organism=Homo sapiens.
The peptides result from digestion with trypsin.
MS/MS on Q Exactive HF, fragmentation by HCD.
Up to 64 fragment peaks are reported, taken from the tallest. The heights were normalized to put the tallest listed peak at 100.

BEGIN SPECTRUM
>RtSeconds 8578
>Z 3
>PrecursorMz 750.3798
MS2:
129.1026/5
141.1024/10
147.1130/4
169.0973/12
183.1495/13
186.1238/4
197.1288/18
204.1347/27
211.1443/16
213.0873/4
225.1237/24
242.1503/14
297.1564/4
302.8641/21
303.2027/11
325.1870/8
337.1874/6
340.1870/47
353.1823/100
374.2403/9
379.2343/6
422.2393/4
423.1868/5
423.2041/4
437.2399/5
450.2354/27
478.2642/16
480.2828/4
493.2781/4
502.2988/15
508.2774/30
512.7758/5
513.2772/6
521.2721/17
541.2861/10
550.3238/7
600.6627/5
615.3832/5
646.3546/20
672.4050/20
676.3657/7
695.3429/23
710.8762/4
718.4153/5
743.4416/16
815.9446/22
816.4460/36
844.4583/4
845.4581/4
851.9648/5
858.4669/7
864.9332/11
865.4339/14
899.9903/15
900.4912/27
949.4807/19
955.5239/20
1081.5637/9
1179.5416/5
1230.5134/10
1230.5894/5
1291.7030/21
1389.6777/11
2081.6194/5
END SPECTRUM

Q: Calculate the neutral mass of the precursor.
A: By the relation M = (m/z − 1.00728) × 3, M is 2248.118 Da.

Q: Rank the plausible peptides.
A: [-17.0265]-QLQPAPLEPLGS[+79.9663]PDAGLGAAVGK
Conf.: 99%

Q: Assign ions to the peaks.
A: 129.1026 -> y1-H2O | 141.1024 -> PA-CO internal | 147.1130 -> y1 | 169.0973 -> PA internal | 183.1495 -> PL-CO internal | 186.1238 -> y2-H2O | 197.1288 -> a2 | 204.1347 -> y2 | 211.1443 -> PL internal | 213.0873 -> PD internal | 225.1237 -> b2 | 242.1503 -> LQ internal | 297.1564 -> QPA internal | 303.2027 -> y3 | 325.1870 -> a3 | 340.1870 -> PLE internal | 353.1823 -> b3 | 374.2403 -> y4 | 379.2343 -> PAPL internal | 422.2393 -> a4 | 437.2399 -> PLEP internal | 450.2354 -> b4 | 478.2642 -> y11²⁺ | 493.2781 -> a5 | 502.2988 -> y6 | 508.2774 -> PAPLE internal | 512.7758 -> y12-H3PO4²⁺ | 513.2772 -> y12-H3PO4²⁺ M+1 | 521.2721 -> b5 | 541.2861 -> y13-H3PO4²⁺ | 550.3238 -> PLEPL internal | 615.3832 -> y7 | 646.3546 -> y15-H3PO4²⁺ | 672.4050 -> y8 | 695.3429 -> y15²⁺ | 710.8762 -> y16-H3PO4²⁺ | 743.4416 -> y9 | 815.9446 -> y18-H3PO4²⁺ | 816.4460 -> y18-H3PO4²⁺ M+1 | 858.4669 -> y10 | 864.9332 -> y18²⁺ | 865.4339 -> y18²⁺ M+1 | 899.9903 -> y20-H3PO4²⁺ | 900.4912 -> y20-H3PO4²⁺ M+1 | 955.5239 -> y11 | 1081.5637 -> y13-H3PO4 | 1179.5416 -> y13 | 1291.7030 -> y15-H3PO4 | 1389.6777 -> y15

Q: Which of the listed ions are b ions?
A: b2, b3, b4 and b5.

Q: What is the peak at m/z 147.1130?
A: m/z 147.1130 is assigned as y1, that is, the last residue (K), charge 1+.

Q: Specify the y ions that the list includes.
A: y1, y2, y3, y4, y6, y7, y8, y9, y10, y11, y13, y15 and y18.

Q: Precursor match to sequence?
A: The calculated m/z is 750.3786, so the error is +1.6 ppm.